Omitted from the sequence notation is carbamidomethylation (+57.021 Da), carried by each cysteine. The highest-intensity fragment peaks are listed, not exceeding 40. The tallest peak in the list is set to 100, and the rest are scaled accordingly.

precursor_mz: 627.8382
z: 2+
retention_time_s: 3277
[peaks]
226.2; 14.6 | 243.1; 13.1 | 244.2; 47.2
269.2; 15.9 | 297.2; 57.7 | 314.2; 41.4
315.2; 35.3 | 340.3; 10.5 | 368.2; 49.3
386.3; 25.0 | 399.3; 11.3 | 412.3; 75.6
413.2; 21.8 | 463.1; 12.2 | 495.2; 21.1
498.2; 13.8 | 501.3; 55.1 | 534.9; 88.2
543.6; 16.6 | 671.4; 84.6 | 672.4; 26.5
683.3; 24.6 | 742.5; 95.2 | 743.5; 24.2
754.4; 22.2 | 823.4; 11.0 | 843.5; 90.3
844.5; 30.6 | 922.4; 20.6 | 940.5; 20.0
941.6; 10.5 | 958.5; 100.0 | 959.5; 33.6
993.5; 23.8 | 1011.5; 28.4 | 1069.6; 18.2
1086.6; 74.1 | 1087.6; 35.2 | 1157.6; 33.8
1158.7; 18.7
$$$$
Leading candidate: PAQDTAVASVAPK (confidence 99%)
Mass error: +0.2 ppm
Matched intensity: 79%
Bonds covered: 10 of 12
Source protein: Coenzyme A biosynthesis bifunctional protein CoaBC (dfp, Q6MHI1)
Position in protein: 173-185
Neutral mass: 1253.662 Da
Residues whose order the peaks leave open: S9-V10, P12-K13
Fragment annotation: y2-H2O 226.2, y2 244.2, a3 269.2, b3 297.2, y3 315.2, b4 412.3, b4 13C 413.2, b5-H2O 495.2, y5 501.3, y7 671.4, y7 13C 672.4, b7 683.3, y8 742.5, y8 13C 743.5, b8 754.4, b9-H2O 823.4, y9 843.5, y9 13C 844.5, b10 940.5, b10 13C 941.6, y10 958.5, y10 13C 959.5, b11-H2O 993.5, b11 1011.5, y11-NH3 1069.6, y11 1086.6, y11 13C 1087.6, y12 1157.6, y12 13C 1158.7

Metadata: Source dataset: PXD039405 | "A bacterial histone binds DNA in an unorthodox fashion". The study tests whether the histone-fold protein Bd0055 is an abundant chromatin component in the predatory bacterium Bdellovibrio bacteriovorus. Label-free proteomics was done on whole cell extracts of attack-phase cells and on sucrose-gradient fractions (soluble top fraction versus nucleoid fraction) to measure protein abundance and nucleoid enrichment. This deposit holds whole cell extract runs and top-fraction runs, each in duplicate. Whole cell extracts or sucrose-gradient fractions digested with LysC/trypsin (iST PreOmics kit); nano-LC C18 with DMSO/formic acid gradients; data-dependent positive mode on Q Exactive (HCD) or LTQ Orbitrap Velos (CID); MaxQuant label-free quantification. Sample details: organism: Bdellovibrio bacteriovorus; material: cells; extract: sucrose gradient top fraction (soluble cytosolic proteins); method: LTQ Orbitrap Velos, CID, 120 min stepped gradient. Proteins were cut into peptides with trypsin. Fragmentation by CID. Fragment masses are of low resolution, good to about 0.5 m/z.